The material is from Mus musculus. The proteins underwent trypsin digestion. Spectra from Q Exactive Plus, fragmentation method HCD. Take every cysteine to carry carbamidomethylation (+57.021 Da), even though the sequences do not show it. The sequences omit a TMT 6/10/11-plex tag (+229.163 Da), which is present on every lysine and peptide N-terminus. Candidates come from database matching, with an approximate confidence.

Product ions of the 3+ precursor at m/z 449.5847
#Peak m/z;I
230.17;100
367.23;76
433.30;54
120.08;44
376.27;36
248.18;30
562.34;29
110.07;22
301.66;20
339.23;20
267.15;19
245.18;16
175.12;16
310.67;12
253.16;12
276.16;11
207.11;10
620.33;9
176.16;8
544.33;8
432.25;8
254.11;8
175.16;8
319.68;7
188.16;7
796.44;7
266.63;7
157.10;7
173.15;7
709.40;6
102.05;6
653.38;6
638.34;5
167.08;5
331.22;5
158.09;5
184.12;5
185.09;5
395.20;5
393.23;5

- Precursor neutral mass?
  1345.732 Da [(m/z − 1.00728) × 3].

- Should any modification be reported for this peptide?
  No reportable modification.

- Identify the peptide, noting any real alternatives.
  - HPSSFEGK (confidence 99%)

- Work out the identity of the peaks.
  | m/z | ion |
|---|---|
| 376.27 | y1 |
| 433.30 | y2 |
| 562.34 | y3 |
| 709.40 | y4 |
| 796.44 | y5 |
| 367.23 | b1 |
| 184.12 | b1(2+) |
| 276.16 | b3(2+) |
| 638.34 | b4 |
| 319.68 | b4(2+) |
| 544.33 | y3-H2O |
| 267.15 | b3-H2O(2+) |
| 620.33 | b4-H2O |
| 310.67 | b4-H2O(2+) |
| 339.23 | a1 |
| 157.10 | internal PS-CO |
| 167.08 | internal PS-H2O |
| 185.09 | internal PS |
| 102.05 | Imm-E |
| 110.07 | Imm-H |
| 120.08 | Imm-F |
| 230.17 | intact tag |

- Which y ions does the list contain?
  y1, y2, y3, y4 and y5.

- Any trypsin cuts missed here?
  No, none.

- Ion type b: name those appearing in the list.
  b1, b3 and b4.